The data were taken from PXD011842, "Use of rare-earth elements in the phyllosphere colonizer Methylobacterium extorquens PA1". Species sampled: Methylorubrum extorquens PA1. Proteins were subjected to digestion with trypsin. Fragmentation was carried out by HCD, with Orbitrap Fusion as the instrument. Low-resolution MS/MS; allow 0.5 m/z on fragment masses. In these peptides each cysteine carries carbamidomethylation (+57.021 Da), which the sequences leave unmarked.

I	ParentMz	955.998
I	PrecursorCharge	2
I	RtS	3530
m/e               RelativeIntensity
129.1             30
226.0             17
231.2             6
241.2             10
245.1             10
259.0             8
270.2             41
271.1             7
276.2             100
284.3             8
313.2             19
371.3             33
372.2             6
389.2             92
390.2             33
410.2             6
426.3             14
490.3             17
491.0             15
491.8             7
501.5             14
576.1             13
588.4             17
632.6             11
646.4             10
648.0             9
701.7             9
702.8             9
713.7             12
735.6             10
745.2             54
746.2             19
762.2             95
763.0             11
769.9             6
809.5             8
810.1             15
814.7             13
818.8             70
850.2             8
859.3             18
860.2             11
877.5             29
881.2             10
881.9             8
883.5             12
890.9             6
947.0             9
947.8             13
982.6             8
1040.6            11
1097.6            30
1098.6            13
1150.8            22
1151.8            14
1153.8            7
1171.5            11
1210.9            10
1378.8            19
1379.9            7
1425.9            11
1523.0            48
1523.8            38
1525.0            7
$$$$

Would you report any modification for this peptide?
Modifications to report: none.

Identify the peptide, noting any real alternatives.
FKIPSGAIGYPMTYTHK
Confidence: 0.99

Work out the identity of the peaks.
{"129.1": "y1-H2O", "276.2": "b2", "284.3": "y2", "371.3": "b3-H2O", "389.2": "b3", "390.2": "b3 13C", "701.7": "b7", "713.7": "y13^2", "762.2": "y14^2", "809.5": "y15-H2O^2", "814.7": "b8", "818.8": "y15^2", "877.5": "y7", "947.0": "prec-H2O^2", "1040.6": "y8", "1097.6": "y9", "1098.6": "y9 13C", "1210.9": "y10", "1425.9": "y13", "1523.0": "y14", "1523.8": "y14 13C"}

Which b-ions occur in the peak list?
b2, b3, b7 and b8.